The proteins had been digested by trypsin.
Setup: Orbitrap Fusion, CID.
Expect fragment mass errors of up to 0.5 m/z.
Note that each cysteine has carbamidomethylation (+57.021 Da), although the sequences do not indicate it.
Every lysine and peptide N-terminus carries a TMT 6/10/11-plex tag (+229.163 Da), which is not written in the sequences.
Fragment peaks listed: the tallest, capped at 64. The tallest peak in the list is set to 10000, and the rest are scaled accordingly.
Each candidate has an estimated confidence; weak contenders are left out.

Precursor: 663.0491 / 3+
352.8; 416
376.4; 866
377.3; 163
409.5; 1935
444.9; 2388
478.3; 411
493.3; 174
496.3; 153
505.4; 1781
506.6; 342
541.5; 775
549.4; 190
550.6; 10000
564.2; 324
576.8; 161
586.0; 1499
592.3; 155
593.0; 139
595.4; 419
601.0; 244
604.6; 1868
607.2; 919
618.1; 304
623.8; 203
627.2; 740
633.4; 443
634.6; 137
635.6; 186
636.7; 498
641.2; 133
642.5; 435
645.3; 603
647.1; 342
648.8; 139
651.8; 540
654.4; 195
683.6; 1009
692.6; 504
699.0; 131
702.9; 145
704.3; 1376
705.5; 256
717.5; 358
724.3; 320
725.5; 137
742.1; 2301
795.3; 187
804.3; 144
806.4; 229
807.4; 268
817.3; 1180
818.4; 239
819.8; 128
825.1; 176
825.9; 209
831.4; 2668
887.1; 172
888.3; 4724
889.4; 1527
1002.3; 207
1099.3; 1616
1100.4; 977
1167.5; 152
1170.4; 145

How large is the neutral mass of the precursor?
The calculation (m/z − 1.00728) × 3 returns 1986.125 Da.

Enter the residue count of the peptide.
16 residues in total.

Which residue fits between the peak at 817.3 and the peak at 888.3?
Measured gap 71.0 versus residue mass 71.0: a match to alanine (A).

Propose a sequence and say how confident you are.
SMGGAAIAPPTSLVEK [99%]

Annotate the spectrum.
y1 (376.4); y1 iso1 (377.3); b7++ (409.5); b8++ (444.9); y2 or b3 (505.4); y8++ (550.6); y9++ (586.0); y3 (604.6); b5 (633.4); y10++ (642.5); b13-H2O++ (683.6); b13++ (692.6); b6 (704.3); b6 iso1 (705.5); y4 (717.5); y13++ or b14++ (742.1); b15++ (806.4); b7 (817.3); b7 iso1 (818.4); b8 (888.3); b8 iso1 (889.4)

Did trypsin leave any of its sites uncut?
The peptide contains none.

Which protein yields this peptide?
Splicing factor 45 (RBM17, Q96I25), residues 169 to 184.

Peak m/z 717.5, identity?
That's y4 at m/z 717.5, in other words the last 4 residues (LVEK), charge 1+.